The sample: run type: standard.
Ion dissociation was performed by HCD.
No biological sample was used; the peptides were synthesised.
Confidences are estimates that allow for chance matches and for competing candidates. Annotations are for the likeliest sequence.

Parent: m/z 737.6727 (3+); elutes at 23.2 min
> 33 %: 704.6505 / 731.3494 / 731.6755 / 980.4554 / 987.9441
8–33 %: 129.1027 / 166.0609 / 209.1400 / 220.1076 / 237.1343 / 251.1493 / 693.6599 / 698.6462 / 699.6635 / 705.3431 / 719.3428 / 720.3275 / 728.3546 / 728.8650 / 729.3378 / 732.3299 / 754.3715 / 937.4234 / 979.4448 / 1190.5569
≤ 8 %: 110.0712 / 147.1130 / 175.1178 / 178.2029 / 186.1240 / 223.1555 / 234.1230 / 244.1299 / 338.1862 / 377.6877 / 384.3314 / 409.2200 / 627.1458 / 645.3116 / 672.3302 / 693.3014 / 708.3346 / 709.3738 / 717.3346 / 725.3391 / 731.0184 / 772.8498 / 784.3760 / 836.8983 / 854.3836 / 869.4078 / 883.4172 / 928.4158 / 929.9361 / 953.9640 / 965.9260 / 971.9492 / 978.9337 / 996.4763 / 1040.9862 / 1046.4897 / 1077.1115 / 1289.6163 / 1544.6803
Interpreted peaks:
175.1178 → y1
409.2200 → y3
754.3715 → y6
377.6877 → y6++
869.4078 → y7
937.4234 → y15++
987.9441 → y16++
704.6505 → y17+++
237.1343 → b2
338.1862 → b3
729.3378 → b12++
928.4158 → y15-H2O++
978.9337 → y16-H2O++
979.4448 → y16-NH3++
720.3275 → b12-H2O++
209.1400 → a2
731.6755 → precursor-H2O+++
186.1240 → int. GK
110.0712 → imm(H)
Peptide matches:
1. VHTGERPYEC[Carbamidomethyl]IDC[Carbamidomethyl]GKSFR [highly likely, 90%]
Monoisotopic mass: 2209.9997 Da; Mass error: -1.6 ppm; Bond coverage: 7 of 17; Observed mass: 2209.996 Da; Residues the ladder does not order: G4-I11, C13-K15, S16-F17